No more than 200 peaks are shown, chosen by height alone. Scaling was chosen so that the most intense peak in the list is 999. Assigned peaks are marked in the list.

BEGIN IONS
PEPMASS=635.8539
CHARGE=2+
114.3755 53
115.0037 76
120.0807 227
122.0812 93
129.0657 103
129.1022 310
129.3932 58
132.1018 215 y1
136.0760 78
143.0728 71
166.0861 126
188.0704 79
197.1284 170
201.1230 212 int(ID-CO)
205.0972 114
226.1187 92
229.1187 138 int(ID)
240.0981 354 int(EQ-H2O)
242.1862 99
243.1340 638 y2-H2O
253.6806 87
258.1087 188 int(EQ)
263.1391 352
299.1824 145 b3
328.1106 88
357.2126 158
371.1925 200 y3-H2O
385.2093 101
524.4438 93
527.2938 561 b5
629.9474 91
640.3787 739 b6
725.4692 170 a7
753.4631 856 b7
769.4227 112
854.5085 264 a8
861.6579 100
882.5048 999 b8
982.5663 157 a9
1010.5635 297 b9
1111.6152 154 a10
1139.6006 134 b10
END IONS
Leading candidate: AARIDLLEQEL - 99%
Calculated monoisotopic mass: 1269.6929 Da; Backbone bonds with an ion: 7 of 10; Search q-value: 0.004; Protein match: Protein phosphatase 1 regulatory subunit 21 N-terminal domain-containing protein (CELE_F33E11.3, O61853); Position in protein: 114-124; Observed mass: 1269.693 Da; Specificity: one end was not made by the enzyme; Residues the ladder does not order: A1-R3, I4-D5

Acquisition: Organism(s): Caenorhabditis elegans. Sample conditions: strain: syp-4::ha(ie29); gfp::cosa-1(meIs8); genotype: HA-tagged SYP-4, GFP-tagged COSA-1; material: meiotic nuclei from germline; time: young adult (48 hours after L1); medium: peptone-enriched nematode growth medium with E. coli OP50; treatment: bait: anti-HA antibody (SYP-4::HA); extract: anti-HA immunoprecipitation, in-gel digestion. Digestion was done with chymotrypsin.